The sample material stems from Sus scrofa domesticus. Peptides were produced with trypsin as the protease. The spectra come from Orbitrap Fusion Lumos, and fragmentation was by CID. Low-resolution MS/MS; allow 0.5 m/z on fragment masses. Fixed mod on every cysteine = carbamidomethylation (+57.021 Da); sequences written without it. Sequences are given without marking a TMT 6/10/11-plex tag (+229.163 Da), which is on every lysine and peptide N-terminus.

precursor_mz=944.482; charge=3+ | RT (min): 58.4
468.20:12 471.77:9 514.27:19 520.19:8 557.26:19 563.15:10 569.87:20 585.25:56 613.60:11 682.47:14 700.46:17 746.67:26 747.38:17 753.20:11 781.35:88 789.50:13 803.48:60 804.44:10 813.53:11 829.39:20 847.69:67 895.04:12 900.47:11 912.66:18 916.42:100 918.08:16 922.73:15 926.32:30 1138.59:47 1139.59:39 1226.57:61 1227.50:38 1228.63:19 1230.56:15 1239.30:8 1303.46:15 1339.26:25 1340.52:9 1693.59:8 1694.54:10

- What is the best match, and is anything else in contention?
  SFVHLEPVPQELPCGQTQTVQAH - 99%

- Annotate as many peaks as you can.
  912.66  y8
1226.57  y11
613.60  y11++
1693.59  y15
847.69  y15++
563.15  b3
700.46  b4
813.53  b5
471.77  b6++
520.19  b7++
1138.59  b8
569.87  b8++
746.67  b11++
803.48  b12++
1239.30  b20++
1303.46  b21++
682.47  b10++ or b4-H2O
1230.56  b20-H2O++ or b20-NH3++
1139.59  b8 13C
1227.50  y11 13C
1694.54  y15 13C

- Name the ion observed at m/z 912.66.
  The ion at m/z 912.66 is y8, corresponding to the last 8 residues (QTQTVQAH), charge 1+.

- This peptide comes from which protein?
  Alpha-2-macroglobulin (A2M, A0A8D1JCS4), residues 505 to 527 (not unique: other genes encoding it, 11).

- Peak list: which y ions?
  y8, y11 and y15.